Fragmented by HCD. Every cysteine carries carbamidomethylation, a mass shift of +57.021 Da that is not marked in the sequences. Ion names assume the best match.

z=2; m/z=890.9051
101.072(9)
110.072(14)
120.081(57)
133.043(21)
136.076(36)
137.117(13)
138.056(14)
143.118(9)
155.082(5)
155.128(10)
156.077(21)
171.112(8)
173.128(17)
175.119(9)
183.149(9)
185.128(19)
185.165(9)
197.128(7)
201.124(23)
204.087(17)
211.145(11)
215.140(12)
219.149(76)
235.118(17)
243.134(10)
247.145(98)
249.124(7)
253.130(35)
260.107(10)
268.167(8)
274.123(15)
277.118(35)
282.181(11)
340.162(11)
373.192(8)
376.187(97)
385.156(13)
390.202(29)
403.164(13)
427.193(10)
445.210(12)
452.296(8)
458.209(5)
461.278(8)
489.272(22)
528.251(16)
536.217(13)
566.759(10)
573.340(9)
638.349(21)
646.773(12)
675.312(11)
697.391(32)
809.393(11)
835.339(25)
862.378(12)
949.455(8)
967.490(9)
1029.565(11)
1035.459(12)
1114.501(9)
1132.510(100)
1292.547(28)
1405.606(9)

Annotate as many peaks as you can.
1132.510 (y10), 247.145 (b2), 376.187 (b3), 219.149 (a2), 120.081 (imm. F), 253.130 (y2), 277.118 (FE internal), 390.202 (FEL internal), 1292.547 (y11), 835.339 (y7), 201.124 (SI internal), 489.272 (b4), 133.043 (imm. C(cam)), 156.077 (y1), 173.128 (SI-CO internal), 235.118 (y2-H2O), 274.123 (LC internal), 110.072 (imm. H), 403.164 (ELC internal), 385.156 (ELC-H2O internal), 215.140 (EL-CO internal), 646.773 (y11++), 1035.459 (y9), 675.312 (y6), 340.162 (y3), 566.759 (y10++), 427.193 (y4), 243.134 (EL internal), 1114.501 (y10-H2O), 461.278 (a4), 249.124 (FT internal), 458.209 (LCPS internal)

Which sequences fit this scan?
VFELCPSICFTSSPH (very strong, 99%)